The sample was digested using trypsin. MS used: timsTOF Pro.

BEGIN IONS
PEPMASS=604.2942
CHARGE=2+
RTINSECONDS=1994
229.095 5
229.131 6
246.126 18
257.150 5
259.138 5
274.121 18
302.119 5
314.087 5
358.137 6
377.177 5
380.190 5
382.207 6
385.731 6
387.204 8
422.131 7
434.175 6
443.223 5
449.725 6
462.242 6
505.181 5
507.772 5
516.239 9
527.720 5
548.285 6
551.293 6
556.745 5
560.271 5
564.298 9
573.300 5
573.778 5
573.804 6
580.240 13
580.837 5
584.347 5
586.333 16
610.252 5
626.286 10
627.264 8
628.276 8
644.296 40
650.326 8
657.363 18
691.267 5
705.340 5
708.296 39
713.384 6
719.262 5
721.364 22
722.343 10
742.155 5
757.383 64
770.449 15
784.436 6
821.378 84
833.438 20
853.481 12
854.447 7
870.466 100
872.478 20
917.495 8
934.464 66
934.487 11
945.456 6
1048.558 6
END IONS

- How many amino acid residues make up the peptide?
  It has 9 residues.

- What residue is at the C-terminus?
  Arginine (R)

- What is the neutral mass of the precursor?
  A neutral mass of 1206.574 Da follows from (m/z − 1.00728) × 2.

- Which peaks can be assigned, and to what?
  580.240	y4
708.296	y5 +Q
821.378	y6 +L
934.464	y7 +L
274.121	b2 +C[+57.0215]I
387.204	b3 +L
757.383	b6 +LQE
516.239	y4-CH4SO
644.296	y5-CH4SO
691.267	y5-NH3
870.466	y7-CH4SO
246.126	a2

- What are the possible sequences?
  {"C[+57.0215]ILLQEM[+15.9949]ER": 0.99}

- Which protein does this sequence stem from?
  Apolipoprotein M (A0A8C7PZD3, Oncorhynchus mykiss), residues 88 to 96; number of other genes with the same peptide: 2.

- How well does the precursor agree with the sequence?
  Theory gives m/z 604.2941; the error is then +0.1 ppm.

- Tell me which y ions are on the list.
  y4, y5, y6 and y7.